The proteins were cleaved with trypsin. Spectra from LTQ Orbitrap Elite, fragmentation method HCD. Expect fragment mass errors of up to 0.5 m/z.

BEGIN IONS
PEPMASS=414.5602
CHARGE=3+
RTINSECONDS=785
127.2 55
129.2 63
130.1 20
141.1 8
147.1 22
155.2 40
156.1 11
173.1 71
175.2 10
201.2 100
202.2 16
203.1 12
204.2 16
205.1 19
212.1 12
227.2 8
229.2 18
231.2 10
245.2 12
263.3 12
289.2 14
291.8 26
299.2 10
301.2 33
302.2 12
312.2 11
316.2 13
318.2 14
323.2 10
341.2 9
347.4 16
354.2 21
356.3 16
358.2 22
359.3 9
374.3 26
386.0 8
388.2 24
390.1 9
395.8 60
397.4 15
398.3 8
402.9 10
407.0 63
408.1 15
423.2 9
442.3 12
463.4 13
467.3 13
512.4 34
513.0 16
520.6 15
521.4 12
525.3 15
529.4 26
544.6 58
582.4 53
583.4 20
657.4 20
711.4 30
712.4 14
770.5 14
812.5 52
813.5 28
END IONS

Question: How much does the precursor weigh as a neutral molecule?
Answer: 1240.659 Da, found by subtracting 1.00728 from the m/z and multiplying the difference by 3.

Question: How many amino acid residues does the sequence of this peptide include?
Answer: It contains 12 residues.

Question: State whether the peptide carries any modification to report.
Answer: Yes. Modification entry: oxidation on M4.

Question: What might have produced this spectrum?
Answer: GPGM(ox)ILKGNPNK
P(correct): 0.99

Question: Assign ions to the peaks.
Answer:
* 127.2 = a2
* 129.2 = y1-H2O
* 147.1 = y1
* 155.2 = b2
* 212.1 = b3
* 341.2 = b4-H2O or y3-NH3
* 358.2 = y3
* 386.0 = y7²⁺ or b8²⁺
* 395.8 = y11³⁺
* 442.3 = y8²⁺
* 529.4 = y5
* 544.6 = y10²⁺
* 657.4 = y6
* 770.5 = y7 or b8

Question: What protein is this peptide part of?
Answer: Transcription activator effector binding (Ccel_3263, B8I0Z6, Ruminiclostridium cellulolyticum), residues 128 to 139.